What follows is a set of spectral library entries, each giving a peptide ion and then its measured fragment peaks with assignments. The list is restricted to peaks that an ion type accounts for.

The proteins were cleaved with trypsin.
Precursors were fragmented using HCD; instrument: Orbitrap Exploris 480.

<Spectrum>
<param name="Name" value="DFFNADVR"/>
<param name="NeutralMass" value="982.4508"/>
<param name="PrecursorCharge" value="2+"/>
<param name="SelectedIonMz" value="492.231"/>
<mass>120.081 175.119 235.107 245.093 263.102 274.187 389.213 460.252 557.269 574.293 721.362</mass>
<relInt>727 192 1000 38 243 498 61 128 75 417 706</relInt>
<label>"imm. F" "y1" "a2" "b2-H2O" "b2" "y2" "y3" "y4" "y5-NH3" "y5" "y6"</label>
</Spectrum>
Match confidence: 99%

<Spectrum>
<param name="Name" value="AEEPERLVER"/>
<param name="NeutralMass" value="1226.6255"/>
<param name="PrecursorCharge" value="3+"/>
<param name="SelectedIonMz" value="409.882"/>
<mass>102.055 112.087 129.113 158.092 173.092 175.119 201.087 304.163 336.711 401.233 403.227 441.245 449.758 505.276 514.279 516.313 569.796 578.800 655.388 724.400</mass>
<relInt>542 34 56 92 1000 620 604 64 61 47 96 45 922 164 716 102 123 405 39 81</relInt>
<label>"imm. E" "imm. R-NH3" "imm. R" "y1-NH3" "a2" "y1" "b2" "y2" "y5²⁺" "y6²⁺" "y3" "y7-NH3²⁺" "y7²⁺" "y8-H2O²⁺" "y8²⁺" "y4" "y9-H2O²⁺" "y9²⁺" "y5-NH3" "int(PERLVE)"</label>
</Spectrum>
Match confidence: 99%

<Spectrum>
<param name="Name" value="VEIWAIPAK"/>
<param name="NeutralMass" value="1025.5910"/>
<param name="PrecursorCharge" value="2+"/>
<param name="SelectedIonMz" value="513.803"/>
<mass>102.055 129.102 130.086 141.102 147.112 157.134 159.092 169.097 185.129 201.123 215.139 218.150 229.118 243.133 258.122 272.175 297.191 300.169 314.206 315.202 342.203 371.207 399.746 411.203 428.285 429.211 484.291 499.323 528.280 599.319 685.401 798.487 909.514 927.529</mass>
<relInt>80 82 26 74 106 32 167 42 22 604 55 47 939 14 51 73 37 84 10 1000 80 155 24 22 132 11 27 315 34 28 553 404 28 106</relInt>
<label>"imm. E" "y1-H2O" "y1-NH3" "int(PA-CO)" "y1" "int(AI-CO)" "imm. W" "int(PA)" "int(AI)" "a2" "int(EI-CO)" "y2" "b2" "int(EI)" "int(WA)" "int(IW-CO)" "y3-H2O" "int(IW)" "a3" "y3" "b3" "int(IWA)" "y7²⁺" "int(EIW-H2O)" "y4" "int(EIW)" "int(IWAI)" "y5" "b4" "b5" "y6" "y7" "y8-H2O" "y8"</label>
</Spectrum>
Match confidence: 99%